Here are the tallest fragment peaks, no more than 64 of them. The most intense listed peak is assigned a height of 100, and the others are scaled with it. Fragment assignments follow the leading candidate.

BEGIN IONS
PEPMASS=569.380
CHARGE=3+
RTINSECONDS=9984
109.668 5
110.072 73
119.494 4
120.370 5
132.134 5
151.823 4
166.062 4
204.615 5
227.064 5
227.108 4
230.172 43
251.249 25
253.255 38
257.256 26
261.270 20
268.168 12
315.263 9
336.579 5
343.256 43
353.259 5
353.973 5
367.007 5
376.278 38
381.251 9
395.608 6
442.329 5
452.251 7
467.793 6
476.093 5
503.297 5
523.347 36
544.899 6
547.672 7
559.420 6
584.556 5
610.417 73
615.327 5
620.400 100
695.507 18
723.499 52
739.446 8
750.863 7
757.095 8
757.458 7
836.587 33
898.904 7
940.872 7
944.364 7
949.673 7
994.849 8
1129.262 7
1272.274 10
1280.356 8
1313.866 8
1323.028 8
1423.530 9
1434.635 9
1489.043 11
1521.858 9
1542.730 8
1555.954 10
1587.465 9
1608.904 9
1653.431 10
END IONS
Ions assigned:
376.278,y1
523.347,y2
620.400,y3
757.458,y4
343.256,b1
610.417,b4
723.499,b5
836.587,b6
949.673,b7
739.446,y4-H2O
315.263,a1
695.507,a5
268.168,int PLG
381.251,int PLGI
110.072,imm. H
230.172,whole tag
Proposed peptide: [TMT6plex]-LPLGILIHPFK[TMT6plex]
Match confidence: 99%
Formula: C79[13C]8H142N16[15N]2O16
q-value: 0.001
From protein: Protein transport protein SEC24 (MGAL_10B086880, A0A8B6HF39)
Position in protein: 205-215
Taxon: Mytilus galloprovincialis
Precursor neutral mass: 1705.118 Da
Residues the ladder does not order: P2-G4

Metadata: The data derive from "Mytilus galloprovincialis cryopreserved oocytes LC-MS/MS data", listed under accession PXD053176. Sample species: Mytilus galloprovincialis. Recorded for this sample: material: oocytes; multiplexed conditions: seawater control, DMSO 1.5 M, ethylene glycol 1.5 M, each cryoprotectant with flash freezing or monitored slow freezing; fraction: 8. Cleavage enzyme: trypsin. Instrument | LTQ Orbitrap Elite.